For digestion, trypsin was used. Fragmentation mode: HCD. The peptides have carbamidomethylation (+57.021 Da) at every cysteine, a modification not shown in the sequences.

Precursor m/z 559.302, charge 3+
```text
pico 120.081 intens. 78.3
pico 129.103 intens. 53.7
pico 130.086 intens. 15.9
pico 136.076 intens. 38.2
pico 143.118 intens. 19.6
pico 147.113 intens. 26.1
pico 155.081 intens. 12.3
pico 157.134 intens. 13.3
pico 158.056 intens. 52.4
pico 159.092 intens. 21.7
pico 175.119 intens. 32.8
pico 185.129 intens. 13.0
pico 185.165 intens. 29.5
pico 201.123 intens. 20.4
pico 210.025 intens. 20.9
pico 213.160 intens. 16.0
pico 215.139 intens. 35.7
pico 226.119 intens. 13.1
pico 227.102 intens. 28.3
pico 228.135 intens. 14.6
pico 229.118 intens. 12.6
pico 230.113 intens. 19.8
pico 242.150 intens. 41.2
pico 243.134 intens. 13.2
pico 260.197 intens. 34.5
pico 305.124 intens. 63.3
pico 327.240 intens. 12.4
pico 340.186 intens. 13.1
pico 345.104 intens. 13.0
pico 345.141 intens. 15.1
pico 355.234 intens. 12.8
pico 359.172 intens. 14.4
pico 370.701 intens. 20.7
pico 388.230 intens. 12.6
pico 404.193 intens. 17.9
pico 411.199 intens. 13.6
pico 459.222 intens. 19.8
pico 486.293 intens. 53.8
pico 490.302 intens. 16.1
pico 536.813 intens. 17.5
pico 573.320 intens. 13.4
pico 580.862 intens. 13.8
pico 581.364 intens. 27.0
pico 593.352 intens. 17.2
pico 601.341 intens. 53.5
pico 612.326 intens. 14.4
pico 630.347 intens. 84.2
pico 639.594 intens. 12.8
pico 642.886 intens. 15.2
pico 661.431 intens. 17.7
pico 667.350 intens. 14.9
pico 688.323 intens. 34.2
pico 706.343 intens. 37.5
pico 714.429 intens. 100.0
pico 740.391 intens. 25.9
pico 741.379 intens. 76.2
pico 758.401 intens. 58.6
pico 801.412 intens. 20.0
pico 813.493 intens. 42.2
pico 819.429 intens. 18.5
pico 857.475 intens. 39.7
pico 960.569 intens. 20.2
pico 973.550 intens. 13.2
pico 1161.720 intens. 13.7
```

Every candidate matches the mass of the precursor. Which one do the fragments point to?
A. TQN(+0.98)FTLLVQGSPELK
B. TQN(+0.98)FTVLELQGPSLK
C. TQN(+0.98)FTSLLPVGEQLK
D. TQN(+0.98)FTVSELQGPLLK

A fits best. The b and y ions that match come to 11 for A, 4 for B, 4 for C and 4 for D.

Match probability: 95%
Ions assigned:
120.081,imm. F
129.103,y1-H2O
130.086,y1-NH3
147.113,y1
230.113,b2
260.197,y2
340.186,int(PEL)
345.141,b3
370.701,y7-H2O²⁺
486.293,y4
573.320,y5
630.347,y6
706.343,b6
740.391,y7-H2O
741.379,y7-NH3
758.401,y7
801.412,b7-H2O
819.429,b7
857.475,y8